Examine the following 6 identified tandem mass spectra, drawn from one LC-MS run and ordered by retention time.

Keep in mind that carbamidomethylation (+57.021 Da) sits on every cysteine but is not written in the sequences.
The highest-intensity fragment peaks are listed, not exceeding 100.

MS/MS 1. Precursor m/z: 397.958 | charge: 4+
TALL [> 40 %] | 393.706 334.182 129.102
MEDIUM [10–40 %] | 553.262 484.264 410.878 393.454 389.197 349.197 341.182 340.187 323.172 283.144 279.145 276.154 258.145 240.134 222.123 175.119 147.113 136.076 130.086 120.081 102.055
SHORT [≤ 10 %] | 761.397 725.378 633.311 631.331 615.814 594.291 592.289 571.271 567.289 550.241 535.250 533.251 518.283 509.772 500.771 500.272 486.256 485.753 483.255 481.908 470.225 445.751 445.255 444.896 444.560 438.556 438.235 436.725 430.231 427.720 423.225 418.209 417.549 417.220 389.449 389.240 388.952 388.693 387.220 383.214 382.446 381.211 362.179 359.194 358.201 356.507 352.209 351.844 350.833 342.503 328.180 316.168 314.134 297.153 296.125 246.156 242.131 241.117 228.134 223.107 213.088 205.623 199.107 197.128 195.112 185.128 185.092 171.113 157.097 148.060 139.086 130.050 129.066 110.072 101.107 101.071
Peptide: EKTPDEKKDEIEK
Match confidence: 0.99
Other candidates: none
Peaks accounted for: 101.107 -> immonium K, 102.055 -> a1, 129.102 -> y1-H2O, 130.086 -> y1-NH3, 147.113 -> y1, 240.134 -> b2-H2O, 241.117 -> b2-NH3, 258.145 -> b2, 276.154 -> y2, 296.125 -> internal TPD-H2O, 314.134 -> internal TPD, 340.187 -> y8³⁺, 341.182 -> b3-H2O, 359.194 -> b3, 381.211 -> y6²⁺, 389.240 -> y3, 393.454 -> parent-H2O⁴⁺, 393.706 -> parent-NH3⁴⁺, 410.878 -> y10³⁺, 438.235 -> b4-H2O, 438.556 -> b11³⁺, 444.560 -> y11³⁺, 444.896 -> y11³⁺ isotope, 445.255 -> y7²⁺, 470.225 -> internal PDEK, 486.256 -> internal KDEI, 500.272 -> y4-H2O, 500.771 -> y8-H2O²⁺, 509.772 -> y8²⁺, 518.283 -> y4, 553.262 -> b5-H2O, 567.289 -> y9²⁺, 571.271 -> b5, 615.814 -> y10²⁺, 633.311 -> y5, 761.397 -> y6

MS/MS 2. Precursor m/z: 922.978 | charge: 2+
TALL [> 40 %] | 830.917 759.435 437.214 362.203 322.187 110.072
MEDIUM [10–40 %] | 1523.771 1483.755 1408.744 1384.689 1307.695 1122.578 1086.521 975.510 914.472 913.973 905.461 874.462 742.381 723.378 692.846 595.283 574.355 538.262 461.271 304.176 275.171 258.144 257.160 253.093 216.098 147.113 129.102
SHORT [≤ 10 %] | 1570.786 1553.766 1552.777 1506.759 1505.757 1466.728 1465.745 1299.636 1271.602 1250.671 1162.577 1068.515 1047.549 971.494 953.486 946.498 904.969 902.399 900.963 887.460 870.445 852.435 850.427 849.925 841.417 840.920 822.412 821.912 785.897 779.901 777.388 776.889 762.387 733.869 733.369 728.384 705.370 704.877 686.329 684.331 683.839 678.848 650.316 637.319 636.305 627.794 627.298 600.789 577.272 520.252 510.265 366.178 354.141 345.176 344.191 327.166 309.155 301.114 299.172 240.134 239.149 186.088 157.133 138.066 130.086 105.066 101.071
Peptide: ALHDTGKFTDGQLVSQK
Match confidence: 0.99
Other candidates: none
Peaks accounted for: 101.071 -> immonium Q, 110.072 -> immonium H, 129.102 -> y1-H2O, 130.086 -> y1-NH3, 147.113 -> y1, 157.133 -> a2, 186.088 -> internal GQ, 216.098 -> internal SQ, 253.093 -> internal HD, 257.160 -> y2-H2O, 258.144 -> y2-NH3, 275.171 -> y2, 299.172 -> internal GQL, 301.114 -> internal DGQ, 304.176 -> b3-H2O, 322.187 -> b3, 344.191 -> y3-H2O, 345.176 -> y3-NH3, 354.141 -> internal HDT, 362.203 -> y3, 366.178 -> internal LHD, 437.214 -> b4, 461.271 -> y4, 510.265 -> a5, 520.252 -> b5-H2O, 538.262 -> b5, 574.355 -> y5, 577.272 -> b6-H2O, 595.283 -> b6, 627.298 -> b12-H2O²⁺, 627.794 -> b12-NH3²⁺, 636.305 -> b12²⁺, 683.839 -> b13-H2O²⁺, 684.331 -> b13-NH3²⁺, 692.846 -> b13²⁺, 704.877 -> y13²⁺, 705.370 -> b7-H2O, 723.378 -> b7, 733.369 -> b14-H2O²⁺, 733.869 -> b14-NH3²⁺, 742.381 -> b14²⁺, 759.435 -> y7, 762.387 -> y14²⁺, 776.889 -> b15-H2O²⁺, 777.388 -> b15-NH3²⁺, 785.897 -> b15²⁺, 821.912 -> y15-H2O²⁺, 822.412 -> y15-NH3²⁺, 830.917 -> y15²⁺, 840.920 -> b16-H2O²⁺, 841.417 -> b16-NH3²⁺, 849.925 -> b16²⁺, 850.427 -> b16²⁺ isotope, 852.435 -> b8-H2O, 870.445 -> b8, 874.462 -> y8, 887.460 -> y16²⁺, 913.973 -> parent-H2O²⁺, 914.472 -> parent-NH3²⁺, 953.486 -> b9-H2O, 971.494 -> b9, 975.510 -> y9, 1068.515 -> b10-H2O, 1086.521 -> b10, 1122.578 -> y10, 1250.671 -> y11, 1271.602 -> b12, 1307.695 -> y12, 1384.689 -> b13, 1408.744 -> y13, 1465.745 -> b14-H2O, 1466.728 -> b14-NH3, 1483.755 -> b14, 1505.757 -> y14-H2O, 1506.759 -> y14-H2O isotope, 1523.771 -> y14, 1552.777 -> b15-H2O, 1553.766 -> b15-NH3, 1570.786 -> b15

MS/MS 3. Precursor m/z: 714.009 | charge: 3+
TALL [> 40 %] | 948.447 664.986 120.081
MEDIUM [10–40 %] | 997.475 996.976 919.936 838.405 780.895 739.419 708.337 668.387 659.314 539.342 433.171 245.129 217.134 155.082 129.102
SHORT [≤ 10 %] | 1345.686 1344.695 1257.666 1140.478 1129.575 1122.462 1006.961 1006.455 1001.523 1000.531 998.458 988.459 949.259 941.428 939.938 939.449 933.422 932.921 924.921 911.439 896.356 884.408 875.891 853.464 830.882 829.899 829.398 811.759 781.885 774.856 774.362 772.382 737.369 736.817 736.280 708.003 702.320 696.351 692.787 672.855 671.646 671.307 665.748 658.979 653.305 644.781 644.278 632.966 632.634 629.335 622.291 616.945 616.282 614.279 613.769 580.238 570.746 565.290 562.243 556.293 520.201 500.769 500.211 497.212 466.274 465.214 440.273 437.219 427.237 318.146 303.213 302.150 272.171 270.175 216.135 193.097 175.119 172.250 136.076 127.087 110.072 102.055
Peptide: FPGYDSESKEFNAEVHRK
Match confidence: 0.99
Other candidates: none
Peaks accounted for: 102.055 -> immonium E, 110.072 -> immonium H, 120.081 -> immonium F, 127.087 -> internal PG-CO, 129.102 -> y1-H2O, 136.076 -> immonium Y, 155.082 -> internal PG, 216.135 -> internal SK, 217.134 -> a2, 245.129 -> b2, 270.175 -> y4²⁺, 302.150 -> b3, 303.213 -> y2, 318.146 -> internal PGY, 427.237 -> y7²⁺, 433.171 -> internal PGYD, 437.219 -> a4, 440.273 -> y3, 465.214 -> b4, 497.212 -> b9-H2O²⁺, 500.769 -> y8²⁺, 520.201 -> internal PGYDS, 539.342 -> y4, 556.293 -> y9-H2O²⁺, 565.290 -> y9²⁺, 570.746 -> b10²⁺, 580.238 -> b5, 629.335 -> y10²⁺, 632.634 -> y16³⁺, 632.966 -> y16³⁺ isotope, 644.278 -> b11²⁺, 664.986 -> y17³⁺, 668.387 -> y5, 672.855 -> y11²⁺, 692.787 -> b12-NH3²⁺, 708.003 -> parent-H2O³⁺, 708.337 -> parent-NH3³⁺, 736.817 -> b13²⁺, 737.369 -> y12²⁺, 739.419 -> y6, 772.382 -> y13-NH3²⁺, 780.895 -> y13²⁺, 829.398 -> y14-H2O²⁺, 829.899 -> y14-NH3²⁺, 838.405 -> y14²⁺, 853.464 -> y7, 919.936 -> y15²⁺, 939.449 -> y16-H2O²⁺, 939.938 -> y16-NH3²⁺, 948.447 -> y16²⁺, 988.459 -> b17-H2O²⁺, 996.976 -> y17²⁺, 997.475 -> y17²⁺ isotope, 1000.531 -> y8, 1122.462 -> b10-H2O, 1129.575 -> y9, 1140.478 -> b10, 1257.666 -> y10, 1344.695 -> y11

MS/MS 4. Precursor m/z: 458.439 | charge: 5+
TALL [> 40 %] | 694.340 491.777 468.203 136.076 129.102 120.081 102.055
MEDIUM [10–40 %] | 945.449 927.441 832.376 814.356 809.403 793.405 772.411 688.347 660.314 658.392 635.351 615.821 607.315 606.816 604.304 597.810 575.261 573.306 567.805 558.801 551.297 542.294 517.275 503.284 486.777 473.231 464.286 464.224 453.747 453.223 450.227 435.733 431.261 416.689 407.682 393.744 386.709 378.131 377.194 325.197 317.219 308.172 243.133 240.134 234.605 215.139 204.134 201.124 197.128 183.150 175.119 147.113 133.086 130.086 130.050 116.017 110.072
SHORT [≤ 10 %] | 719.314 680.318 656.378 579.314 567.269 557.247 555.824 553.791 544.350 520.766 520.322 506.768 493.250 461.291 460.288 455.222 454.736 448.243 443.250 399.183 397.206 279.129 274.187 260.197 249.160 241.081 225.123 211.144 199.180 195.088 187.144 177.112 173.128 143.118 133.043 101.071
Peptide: EKEKSDDILEEGEKNLGNIK
Match confidence: 0.99
Other candidates: none
Peaks accounted for: 102.055 -> a1, 129.102 -> y1-H2O, 130.086 -> y1-NH3, 147.113 -> y1, 240.134 -> b2-H2O, 260.197 -> y2, 393.744 -> y7²⁺, 407.682 -> b7-H2O²⁺, 416.689 -> b7²⁺, 431.261 -> y4, 464.224 -> b8-H2O²⁺, 473.231 -> b8²⁺, 486.777 -> y9²⁺, 520.766 -> b9-H2O²⁺, 542.294 -> y10-H2O²⁺, 544.350 -> y5, 551.297 -> y10²⁺, 606.816 -> y11-H2O²⁺, 607.315 -> y11-NH3²⁺, 615.821 -> y11²⁺, 658.392 -> y6, 814.356 -> b7-H2O, 832.376 -> b7, 927.441 -> b8-H2O, 945.449 -> b8

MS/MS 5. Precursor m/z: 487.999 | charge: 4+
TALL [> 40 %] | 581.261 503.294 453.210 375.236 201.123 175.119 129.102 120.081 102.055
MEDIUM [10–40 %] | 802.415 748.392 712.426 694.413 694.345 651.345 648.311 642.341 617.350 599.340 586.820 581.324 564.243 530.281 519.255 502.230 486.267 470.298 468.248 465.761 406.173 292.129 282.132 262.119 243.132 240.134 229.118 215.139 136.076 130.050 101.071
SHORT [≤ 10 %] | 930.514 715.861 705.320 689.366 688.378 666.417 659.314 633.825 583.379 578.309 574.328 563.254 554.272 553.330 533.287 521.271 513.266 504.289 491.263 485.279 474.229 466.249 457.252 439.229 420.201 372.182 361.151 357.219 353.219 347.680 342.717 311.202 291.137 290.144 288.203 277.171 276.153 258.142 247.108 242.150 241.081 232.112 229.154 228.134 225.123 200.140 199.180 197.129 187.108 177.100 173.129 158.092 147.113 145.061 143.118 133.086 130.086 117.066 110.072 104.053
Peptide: SGFNLEELEKNNAQSIR
Match confidence: 0.99
Other candidates: none
Peaks accounted for: 101.071 -> immonium Q, 102.055 -> immonium E, 117.066 -> a2, 120.081 -> immonium F, 145.061 -> b2, 158.092 -> y1-NH3, 175.119 -> y1, 288.203 -> y2, 292.129 -> b3, 375.236 -> y3, 406.173 -> b4, 457.252 -> y8-NH3²⁺, 465.761 -> y8²⁺, 485.279 -> y4-H2O, 486.267 -> y4-NH3, 491.263 -> a5, 502.230 -> b5-NH3, 503.294 -> y4, 519.255 -> b5, 521.271 -> y9-H2O²⁺, 530.281 -> y9²⁺, 574.328 -> y5, 578.309 -> y10-NH3²⁺, 586.820 -> y10²⁺, 642.341 -> y11-H2O²⁺, 651.345 -> y11²⁺, 688.378 -> y6, 715.861 -> y12²⁺, 802.415 -> y7, 930.514 -> y8

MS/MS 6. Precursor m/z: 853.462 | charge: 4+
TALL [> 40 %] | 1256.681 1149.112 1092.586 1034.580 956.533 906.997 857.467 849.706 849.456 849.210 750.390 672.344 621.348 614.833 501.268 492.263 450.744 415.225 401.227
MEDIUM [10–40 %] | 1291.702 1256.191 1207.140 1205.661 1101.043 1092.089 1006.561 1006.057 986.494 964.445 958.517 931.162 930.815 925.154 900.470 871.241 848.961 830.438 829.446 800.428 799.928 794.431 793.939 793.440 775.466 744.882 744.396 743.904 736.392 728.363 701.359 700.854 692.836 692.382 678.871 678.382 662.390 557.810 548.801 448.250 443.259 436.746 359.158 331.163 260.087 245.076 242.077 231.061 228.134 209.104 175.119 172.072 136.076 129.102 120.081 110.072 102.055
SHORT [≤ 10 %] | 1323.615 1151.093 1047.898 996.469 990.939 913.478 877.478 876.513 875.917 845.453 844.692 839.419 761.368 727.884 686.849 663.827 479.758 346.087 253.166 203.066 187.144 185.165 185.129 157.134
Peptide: IRHVDAHATLNDGVVVQVMGLLSNNNQALRR
Match confidence: 0.99
Other candidates: none
Peaks accounted for: 110.072 -> immonium H, 157.134 -> internal AL-CO, 175.119 -> y1, 185.129 -> internal AL, 209.104 -> internal AH, 228.134 -> internal LN, 253.166 -> b2-NH3, 415.225 -> b7²⁺, 450.744 -> b8²⁺, 492.263 -> b9-H2O²⁺, 501.268 -> b9²⁺, 548.801 -> b10-H2O²⁺, 557.810 -> b10²⁺, 614.833 -> b11²⁺, 621.348 -> b5, 663.827 -> b12-NH3²⁺, 672.344 -> b12²⁺, 678.382 -> y12²⁺, 692.382 -> b6, 700.854 -> b13²⁺, 701.359 -> b13²⁺ isotope, 743.904 -> y13²⁺, 750.390 -> b14²⁺, 793.440 -> y14²⁺, 793.939 -> y14²⁺ isotope, 799.928 -> b15²⁺, 800.428 -> b15²⁺ isotope, 829.446 -> b7, 848.961 -> parent-H2O⁴⁺, 849.210 -> parent-NH3⁴⁺, 849.456 -> b16²⁺, 857.467 -> y15²⁺, 900.470 -> b8, 906.997 -> y16²⁺, 913.478 -> b17²⁺, 930.815 -> y26³⁺, 956.533 -> y17²⁺, 1006.057 -> y18²⁺, 1006.561 -> y18²⁺ isotope, 1034.580 -> y19²⁺, 1047.898 -> y29³⁺, 1092.089 -> y20²⁺, 1092.586 -> y20²⁺ isotope, 1149.112 -> y21²⁺, 1205.661 -> y22²⁺, 1256.191 -> y23²⁺, 1291.702 -> y24²⁺

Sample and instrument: The biological material was derived from Homo sapiens. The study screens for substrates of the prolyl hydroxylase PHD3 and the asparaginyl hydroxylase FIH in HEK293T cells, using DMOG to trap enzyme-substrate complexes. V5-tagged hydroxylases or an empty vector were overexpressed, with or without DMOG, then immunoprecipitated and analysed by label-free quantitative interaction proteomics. Conditions of this sample: strain: HEK293T; medium: DMEM with 10% fetal calf serum and 2 mM glutamine; method: Q Exactive, HCD, label-free. The proteins underwent trypsin digestion. Note that fragmentation was by HCD.